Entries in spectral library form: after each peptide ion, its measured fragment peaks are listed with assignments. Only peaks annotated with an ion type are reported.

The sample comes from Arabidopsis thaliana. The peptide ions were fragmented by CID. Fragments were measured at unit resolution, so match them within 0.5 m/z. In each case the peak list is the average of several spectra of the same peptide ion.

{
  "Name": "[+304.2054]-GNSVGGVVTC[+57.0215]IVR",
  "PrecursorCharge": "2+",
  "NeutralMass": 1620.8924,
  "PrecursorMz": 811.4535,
  "x": [476.39, 530.59, 545.42, 563.23, 644.34, 648.46, 662.56, 719.49, 747.48, 776.51, 777.57, 846.67, 875.63, 956.44, 960.58, 961.76, 974.60, 975.68, 1059.64, 1146.65, 1147.74, 1260.57, 1447.94],
  "ab": [0.243, 0.205, 0.147, 0.223, 0.312, 0.194, 0.387, 0.126, 0.164, 0.303, 0.144, 0.172, 0.265, 0.118, 1.000, 0.422, 0.234, 0.133, 0.125, 0.422, 0.256, 0.211, 0.146],
  "ion": ["b2", "y10++", "b3-H2O", "b3", "b4-H2O", "y5", "b4", "b5", "y6", "b6", "b6 M+1", "y7", "b7", "b8-H2O", "y9", "y9 M+1", "b8", "b8 M+1", "y10", "y11", "y11 M+1", "y12", "b12"]
}
Est. probability: 0.99